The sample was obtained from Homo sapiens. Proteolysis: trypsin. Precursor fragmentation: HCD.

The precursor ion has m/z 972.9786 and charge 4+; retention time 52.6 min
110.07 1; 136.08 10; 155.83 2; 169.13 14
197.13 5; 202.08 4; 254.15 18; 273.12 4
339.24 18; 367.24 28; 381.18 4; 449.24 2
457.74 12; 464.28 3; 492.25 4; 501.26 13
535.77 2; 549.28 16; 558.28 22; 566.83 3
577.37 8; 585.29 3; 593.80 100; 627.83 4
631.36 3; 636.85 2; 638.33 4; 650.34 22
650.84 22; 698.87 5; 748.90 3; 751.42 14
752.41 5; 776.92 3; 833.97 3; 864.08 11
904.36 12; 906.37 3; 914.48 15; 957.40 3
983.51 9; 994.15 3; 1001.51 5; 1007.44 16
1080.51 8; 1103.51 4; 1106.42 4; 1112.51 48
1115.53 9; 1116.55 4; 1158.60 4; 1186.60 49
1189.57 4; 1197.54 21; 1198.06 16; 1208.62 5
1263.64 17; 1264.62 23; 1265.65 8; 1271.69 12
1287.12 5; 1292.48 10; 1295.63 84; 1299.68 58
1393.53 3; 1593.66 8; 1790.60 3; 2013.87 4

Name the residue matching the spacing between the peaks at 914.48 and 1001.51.
The gap equals 87.03 and corresponds to serine (S), which has a residue mass of 87.03.

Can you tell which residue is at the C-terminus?
Lysine, i.e. K.

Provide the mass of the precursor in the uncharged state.
Result 3887.885 Da; calc: (m/z − 1.00728) × 4.

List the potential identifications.
RPPSAELYSNALPVGLPLPSHVSLTGESDGGYMDM(+15.99)SK - 0.90 / RPPSAELYSNALPVGLPLPSHVSLTGESDGGYM(+15.99)DMSK - 0.05
Positional isomers that this scan does not fully resolve.

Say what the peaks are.
593.80 [b11++]; 1295.63 [y25++]; 1299.68 [b12]; 1186.60 [b11]; 1112.51 [y21++]; 367.24 [internal-LPVG]; 650.84 [b12++ M+1]; 558.28 [b10++]; 650.34 [b12++]; 1197.54 [y23++]; 254.15 [internal-PVG]; 549.28 [b10-H2O++]; 1007.44 [y19++]; 914.48 [b8]; 751.42 [b7]; 169.13 [internal-PV-CO]; 501.26 [b9++]; 457.74 [b8++]; 904.36 [y8]; 1271.69 [a12]; 864.08 [y25+++]; 1292.48 [y12]; 136.08 [imm(Y)]; 983.51 [b9-H2O]; 577.37 [internal-PVGLPL]; 1593.66 [y15]; 1080.51 [y21-CH4SO++]; 197.13 [internal-PV]; 1287.12 [y25-NH3++]; 698.87 [b13++]; 1001.51 [b9]; 492.25 [b5-NH3]; 1158.60 [a11]; 2013.87 [y19]; 638.33 [b6]; 1106.42 [y10]; 381.18 [y3]; 1103.51 [y21-H2O++]; 202.08 [internal-SN]; 273.12 [internal-SNA]; 776.92 [b15++]; 1393.53 [y13]; 906.37 [y17-H2O++]; 585.29 [b11-NH3++]; 631.36 [internal-PLPSHV]; 110.07 [imm(H)]

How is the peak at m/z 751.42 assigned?
At m/z 751.42 the ion is b7, which denotes the first 7 residues (RPPSAEL), charge 1+.

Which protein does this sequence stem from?
Platelet-derived growth factor receptor beta (PDGFRB, P09619), residues 709 to 745.